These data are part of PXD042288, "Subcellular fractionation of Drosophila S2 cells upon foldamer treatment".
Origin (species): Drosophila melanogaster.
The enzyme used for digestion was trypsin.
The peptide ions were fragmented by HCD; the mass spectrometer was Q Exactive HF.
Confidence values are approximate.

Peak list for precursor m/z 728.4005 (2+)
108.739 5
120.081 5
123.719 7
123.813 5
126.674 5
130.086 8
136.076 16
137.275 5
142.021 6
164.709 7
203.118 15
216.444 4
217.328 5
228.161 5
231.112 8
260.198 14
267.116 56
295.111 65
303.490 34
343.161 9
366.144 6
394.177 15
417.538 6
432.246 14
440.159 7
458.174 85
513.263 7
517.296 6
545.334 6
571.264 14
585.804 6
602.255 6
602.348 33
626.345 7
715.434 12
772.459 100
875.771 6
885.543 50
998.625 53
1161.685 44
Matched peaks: y2 +LK at 260.198 | y4 +GD at 432.246 | y5 +L at 545.334 | y6 +G at 602.348 | y7 +L at 715.434 | y8 +G at 772.459 | y9 +I at 885.543 | y10 +L at 998.625 | y11 +Y at 1161.685 | b2 +M(ox)F at 295.111 | b3 +Y at 458.174 | b4 +L at 571.264 | y1-NH3 at 130.086 | b2-CH4SO at 231.112 | b3-CH4SO at 394.177 | b3-H2O at 440.159 | a2 at 267.116 | int. GLGD at 343.161 | Imm-F at 120.081 | Imm-Y at 136.076
Top candidate: M(ox)FYLIGLGLGDLK [99%]
Molecular formula: C69H110N14O18S
Calculated mass: 1454.7843 Da
Bonds covered: 9 of 12
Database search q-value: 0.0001
Neutral mass: 1454.786 Da
Residues the ladder does not order: M1-F2, G10-D11, L12-K13